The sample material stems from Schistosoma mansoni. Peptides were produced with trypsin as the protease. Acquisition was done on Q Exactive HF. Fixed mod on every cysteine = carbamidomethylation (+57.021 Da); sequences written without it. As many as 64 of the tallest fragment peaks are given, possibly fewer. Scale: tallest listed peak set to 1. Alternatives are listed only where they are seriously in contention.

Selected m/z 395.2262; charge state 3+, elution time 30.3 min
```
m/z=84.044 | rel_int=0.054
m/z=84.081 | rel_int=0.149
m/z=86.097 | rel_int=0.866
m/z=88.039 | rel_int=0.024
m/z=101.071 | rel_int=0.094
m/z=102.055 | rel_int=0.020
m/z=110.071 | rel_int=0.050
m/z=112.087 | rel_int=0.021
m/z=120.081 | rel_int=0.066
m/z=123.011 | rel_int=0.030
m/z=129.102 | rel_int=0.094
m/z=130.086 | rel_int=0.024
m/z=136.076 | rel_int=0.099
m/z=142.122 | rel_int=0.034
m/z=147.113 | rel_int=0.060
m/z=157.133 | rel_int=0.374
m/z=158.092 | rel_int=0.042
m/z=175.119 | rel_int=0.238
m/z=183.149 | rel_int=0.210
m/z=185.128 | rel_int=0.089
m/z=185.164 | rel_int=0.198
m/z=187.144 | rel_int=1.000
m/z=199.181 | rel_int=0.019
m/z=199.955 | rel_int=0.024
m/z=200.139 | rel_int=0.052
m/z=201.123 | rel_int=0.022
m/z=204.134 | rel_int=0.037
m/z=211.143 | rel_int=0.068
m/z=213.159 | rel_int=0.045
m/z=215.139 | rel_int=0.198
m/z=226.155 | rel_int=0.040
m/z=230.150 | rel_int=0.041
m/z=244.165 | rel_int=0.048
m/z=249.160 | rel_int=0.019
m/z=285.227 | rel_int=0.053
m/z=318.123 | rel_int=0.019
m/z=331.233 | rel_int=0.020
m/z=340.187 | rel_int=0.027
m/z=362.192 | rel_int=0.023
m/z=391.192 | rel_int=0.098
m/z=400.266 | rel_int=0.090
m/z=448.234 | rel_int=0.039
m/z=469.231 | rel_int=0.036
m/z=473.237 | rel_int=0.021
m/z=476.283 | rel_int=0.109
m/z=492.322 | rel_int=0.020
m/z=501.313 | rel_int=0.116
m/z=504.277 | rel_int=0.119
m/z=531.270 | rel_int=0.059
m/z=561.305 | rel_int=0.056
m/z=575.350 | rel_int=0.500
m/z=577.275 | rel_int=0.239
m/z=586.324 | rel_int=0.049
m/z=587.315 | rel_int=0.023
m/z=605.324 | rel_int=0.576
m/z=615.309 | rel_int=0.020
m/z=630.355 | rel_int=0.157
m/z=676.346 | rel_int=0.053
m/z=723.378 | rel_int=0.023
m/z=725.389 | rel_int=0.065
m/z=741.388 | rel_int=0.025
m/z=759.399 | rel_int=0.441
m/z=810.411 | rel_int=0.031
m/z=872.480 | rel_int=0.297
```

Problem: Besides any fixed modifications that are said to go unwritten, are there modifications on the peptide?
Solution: None.

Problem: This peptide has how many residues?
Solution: Residue count: 10.

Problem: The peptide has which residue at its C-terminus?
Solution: Arginine [R].

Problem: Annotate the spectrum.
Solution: 84.04 is E-H2O immonium, 84.08 is K-NH3 immonium, 86.10 is L/I immonium, 102.06 is E immonium, 112.09 is R-NH3 immonium, 158.09 is y1-NH3, 175.12 is y1, 183.15 is internal LP-CO, 187.14 is a2, 211.14 is internal LP, 215.14 is b2, 226.16 is internal PK, 340.19 is internal PLE, 400.27 is y3, 469.23 is internal PLEE, 501.31 is y4, 630.36 is y5, 741.39 is y6-H2O, 759.40 is y6, 872.48 is y7

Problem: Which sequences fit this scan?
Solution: TLPLEETPKR
Confidence in the match: secure
Other possibilities: none close

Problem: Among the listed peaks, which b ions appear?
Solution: b2.

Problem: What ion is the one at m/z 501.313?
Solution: The annotation at m/z 501.313 is y4, which stands for the last 4 residues (TPKR), charge 1+.